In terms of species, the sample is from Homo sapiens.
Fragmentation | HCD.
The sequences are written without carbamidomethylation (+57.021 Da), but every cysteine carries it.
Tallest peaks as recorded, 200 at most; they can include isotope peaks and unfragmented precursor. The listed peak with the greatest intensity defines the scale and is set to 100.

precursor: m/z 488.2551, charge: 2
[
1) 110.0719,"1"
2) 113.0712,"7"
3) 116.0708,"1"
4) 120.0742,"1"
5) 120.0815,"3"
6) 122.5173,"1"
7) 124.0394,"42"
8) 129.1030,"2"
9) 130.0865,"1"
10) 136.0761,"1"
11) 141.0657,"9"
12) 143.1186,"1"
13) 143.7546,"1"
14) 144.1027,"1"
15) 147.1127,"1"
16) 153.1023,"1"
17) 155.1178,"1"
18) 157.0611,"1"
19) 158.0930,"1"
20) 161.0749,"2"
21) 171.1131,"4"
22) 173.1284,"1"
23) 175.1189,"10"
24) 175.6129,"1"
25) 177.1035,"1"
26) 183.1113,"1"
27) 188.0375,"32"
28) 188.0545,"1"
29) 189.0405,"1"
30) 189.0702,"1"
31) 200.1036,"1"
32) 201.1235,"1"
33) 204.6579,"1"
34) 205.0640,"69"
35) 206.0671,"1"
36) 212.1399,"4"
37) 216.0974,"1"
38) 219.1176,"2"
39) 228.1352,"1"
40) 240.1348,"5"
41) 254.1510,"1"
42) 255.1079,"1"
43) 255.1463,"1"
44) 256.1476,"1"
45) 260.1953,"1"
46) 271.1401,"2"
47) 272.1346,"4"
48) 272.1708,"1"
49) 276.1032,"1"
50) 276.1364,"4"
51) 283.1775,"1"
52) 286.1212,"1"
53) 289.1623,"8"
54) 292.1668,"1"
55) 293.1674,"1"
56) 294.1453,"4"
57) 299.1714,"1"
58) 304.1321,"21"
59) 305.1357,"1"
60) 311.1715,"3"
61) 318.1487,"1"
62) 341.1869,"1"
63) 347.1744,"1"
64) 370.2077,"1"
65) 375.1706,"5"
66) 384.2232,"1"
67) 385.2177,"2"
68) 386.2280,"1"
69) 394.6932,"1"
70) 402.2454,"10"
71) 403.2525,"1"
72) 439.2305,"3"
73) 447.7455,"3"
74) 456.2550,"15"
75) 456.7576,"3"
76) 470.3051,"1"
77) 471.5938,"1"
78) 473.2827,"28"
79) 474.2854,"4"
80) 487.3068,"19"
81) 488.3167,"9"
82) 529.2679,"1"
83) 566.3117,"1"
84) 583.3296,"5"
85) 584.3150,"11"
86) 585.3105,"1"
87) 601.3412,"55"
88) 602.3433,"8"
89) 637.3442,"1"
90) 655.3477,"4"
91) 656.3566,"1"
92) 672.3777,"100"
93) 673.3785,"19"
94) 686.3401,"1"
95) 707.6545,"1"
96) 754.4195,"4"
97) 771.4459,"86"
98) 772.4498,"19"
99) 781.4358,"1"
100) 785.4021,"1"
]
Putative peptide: GM[+15.9949]VAQALNR - 99%
Chemical formula: C39H70N14O13S; Calculated mass: 974.4967 Da; Cleavages seen: 7 of 8; Order not fixed by the main ion series: G1-M2
Fragment matches:
- 141.0657: b2-CH4SO
- 143.1186: internal-VA-CO
- 158.0930: y1-NH3
- 171.1131: internal-VA
- 175.1189: y1
- 200.1036: internal-AQ
- 205.0640: b2
- 206.0671: b2 iso1
- 228.1352: internal-LN
- 240.1348: b3-CH4SO
- 271.1401: internal-AQA
- 272.1346: y2-NH3
- 276.1364: a3
- 286.1212: b3-H2O
- 289.1623: y2
- 299.1714: internal-VAQ
- 304.1321: b3
- 305.1357: b3 iso1
- 311.1715: b4-CH4SO
- 318.1487: internal-M[+15.9949]VA
- 347.1744: a4
- 370.2077: internal-VAQA
- 375.1706: b4
- 384.2232: internal-AQAL
- 385.2177: y3-NH3
- 386.2280: y7++
- 402.2454: y3
- 403.2525: y3 iso1
- 439.2305: b5-CH4SO
- 456.2550: y4-NH3
- 473.2827: y4
- 474.2854: y4 iso1
- 584.3150: y5-NH3
- 601.3412: y5
- 602.3433: y5 iso1
- 655.3477: y6-NH3
- 656.3566: y6-NH3 iso1
- 672.3777: y6
- 673.3785: y6 iso1
- 754.4195: y7-NH3
- 771.4459: y7
- 772.4498: y7 iso1